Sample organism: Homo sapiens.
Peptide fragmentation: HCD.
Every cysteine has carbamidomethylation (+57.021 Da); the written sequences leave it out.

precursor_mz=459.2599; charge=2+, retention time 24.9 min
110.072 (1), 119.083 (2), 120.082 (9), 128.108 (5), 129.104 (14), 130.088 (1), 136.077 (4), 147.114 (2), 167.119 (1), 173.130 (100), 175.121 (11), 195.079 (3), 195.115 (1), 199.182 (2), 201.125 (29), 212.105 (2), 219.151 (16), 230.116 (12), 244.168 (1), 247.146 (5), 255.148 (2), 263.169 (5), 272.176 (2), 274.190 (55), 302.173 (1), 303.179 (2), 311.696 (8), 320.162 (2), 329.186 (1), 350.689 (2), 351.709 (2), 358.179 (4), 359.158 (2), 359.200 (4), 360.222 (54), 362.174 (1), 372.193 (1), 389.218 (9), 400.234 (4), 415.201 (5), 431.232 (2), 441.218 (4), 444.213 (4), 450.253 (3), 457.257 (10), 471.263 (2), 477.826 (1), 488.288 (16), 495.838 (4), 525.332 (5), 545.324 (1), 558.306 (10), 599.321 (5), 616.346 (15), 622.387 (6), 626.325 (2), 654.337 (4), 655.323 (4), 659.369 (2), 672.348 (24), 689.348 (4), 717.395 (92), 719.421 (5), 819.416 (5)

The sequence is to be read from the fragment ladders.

The neutral mass calculated from the precursor m/z 459.2599 and charge 2+ is 916.505 Da.

y series read C-terminus first; origin at water plus a proton (19.018):
y1 175.121: +156.103 = R
y2 274.190: +99.069 = V
y3 389.218: +115.028 = D
y4 488.288: +99.070 = V
y5 616.346: +128.058 = Q
y6 717.395: +101.049 = T
Between the last y ion and the whole peptide (MH+): 200.12 = tentatively L/I + S, or T + V, order unknown

b ladder (N-terminus first), start = proton (1.007):
b2 201.125: +200.118 = tentatively L/I + S, or T + V, order unknown
b3 302.173: +101.048 = T

Reading, N- to C-terminus: [200.118]TQVDVR (unresolved stretches are given as masses).

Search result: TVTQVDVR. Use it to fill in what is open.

TV weighs 200.116, for the gap of 200.118.
Peptide mass: 916.498 Da (calculated).

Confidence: confident, 99%
Labelled peaks:
173.130  a2
717.395  y6
274.190  y2
201.125  b2
488.288  y4
616.346  y5
230.116  int. TQ
175.121  y1
389.218  y3
599.321  y5-NH3
444.213  int. TQVD
359.200  y6²⁺
450.253  precursor-H2O²⁺
212.105  int. TQ-H2O
350.689  y6-NH3²⁺
471.263  y4-NH3
626.325  b6-H2O
302.173  b3
329.186  int. VTQ
372.193  y3-NH3